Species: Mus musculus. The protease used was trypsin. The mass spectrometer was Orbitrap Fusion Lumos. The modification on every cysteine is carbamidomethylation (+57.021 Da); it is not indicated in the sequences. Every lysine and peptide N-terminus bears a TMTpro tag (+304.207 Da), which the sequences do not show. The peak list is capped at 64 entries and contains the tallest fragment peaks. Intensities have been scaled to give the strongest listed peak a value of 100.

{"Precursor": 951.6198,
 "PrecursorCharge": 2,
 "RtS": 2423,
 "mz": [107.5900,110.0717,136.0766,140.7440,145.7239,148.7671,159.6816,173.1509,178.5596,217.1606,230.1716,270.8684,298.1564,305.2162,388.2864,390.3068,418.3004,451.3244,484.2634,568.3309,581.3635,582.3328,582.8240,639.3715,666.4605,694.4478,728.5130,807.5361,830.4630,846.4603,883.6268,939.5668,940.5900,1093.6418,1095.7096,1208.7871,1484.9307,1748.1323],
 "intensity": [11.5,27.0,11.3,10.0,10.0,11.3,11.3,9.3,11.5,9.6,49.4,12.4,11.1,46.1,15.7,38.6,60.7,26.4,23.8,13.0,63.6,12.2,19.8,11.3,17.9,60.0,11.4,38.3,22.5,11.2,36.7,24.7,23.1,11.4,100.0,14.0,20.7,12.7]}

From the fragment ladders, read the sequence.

The precursor is at m/z 951.6198, its charge is 2+, and its neutral mass is 1901.225 Da.

Beginning at water plus a proton (19.018), read the y ions from the C-terminus:
y1 451.3244: +432.3066 = K(+304.21)
y2 883.6268: +432.3024 = K(+304.21)
y4 1095.7096: +212.0828 = possibly D + P
y5 1208.7871: +113.0775 = L/I
y7 1484.9307: +276.1436 = possibly L/I + Y
What is left from the last y ion to MH+: 417.30 = L/I with the terminal +304.21

b ions: N-terminus first, starting mass one proton (1.007):
b1 418.3004: +417.2931 = L/I with the terminal +304.21
b2 581.3635: +163.0631 = Y
b3 694.4478: +113.0843 = L/I
b4 807.5361: +113.0883 = L/I

Reading, N- to C-terminus: LYLL[212.0828 Da]KK (unresolved stretches are given as masses). Leu and Ile weigh the same, so both are written L.

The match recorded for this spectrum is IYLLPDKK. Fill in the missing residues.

212.0828 = PD (calculated 212.080)
Peptide mass: 1901.217 Da (calculated).

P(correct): 0.99
Fragment assignments: imm Y at 136.0766, tag ion at 305.2162, a1 at 390.3068, b1 at 418.3004, y1 at 451.3244, b2 at 581.3635, a3 at 666.4605, b3 at 694.4478, b4 at 807.5361, y2 at 883.6268, y4 at 1095.7096, y5 at 1208.7871, y7 at 1484.9307